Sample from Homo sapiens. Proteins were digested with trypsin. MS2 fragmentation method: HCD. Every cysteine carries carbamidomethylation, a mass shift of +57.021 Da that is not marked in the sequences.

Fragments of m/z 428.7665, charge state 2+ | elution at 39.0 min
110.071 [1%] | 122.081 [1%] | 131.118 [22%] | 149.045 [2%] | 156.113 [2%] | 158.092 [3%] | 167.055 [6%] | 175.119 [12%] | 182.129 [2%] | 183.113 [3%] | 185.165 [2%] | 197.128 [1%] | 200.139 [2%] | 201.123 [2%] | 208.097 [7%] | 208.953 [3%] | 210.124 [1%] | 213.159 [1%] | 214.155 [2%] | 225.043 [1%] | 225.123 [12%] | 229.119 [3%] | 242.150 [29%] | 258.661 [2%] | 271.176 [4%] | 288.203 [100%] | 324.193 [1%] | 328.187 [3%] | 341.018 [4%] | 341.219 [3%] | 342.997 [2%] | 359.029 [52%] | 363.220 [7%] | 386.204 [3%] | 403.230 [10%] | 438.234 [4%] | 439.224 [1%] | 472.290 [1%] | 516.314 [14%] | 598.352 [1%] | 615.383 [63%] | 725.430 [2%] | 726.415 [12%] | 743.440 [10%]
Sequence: LQVIDIR
Assignment confidence: strong
Other possibilities: LQVLDLR [very weak]
Leucine and isoleucine cannot be told apart here.
PTMs: none
Calculated monoisotopic mass: 855.5178 Da
Error: +0.8 ppm
Explained intensity: 72%
Observed mass: 855.518 Da
Peak labels under the best match:
158.092,y1-NH3
175.119,y1
185.165,int(VI-CO)
201.123,int(ID-CO)
213.159,int(VI)
214.155,a2
225.123,b2-NH3
229.119,int(ID)
242.150,b2
258.661,y4++
271.176,y2-NH3
288.203,y2
324.193,b3-NH3
328.187,int(VID)
341.219,b3
363.220,y6-H2O++
386.204,y3-NH3
403.230,y3
516.314,y4
598.352,y5-NH3
615.383,y5
725.430,y6-H2O
726.415,y6-NH3
743.440,y6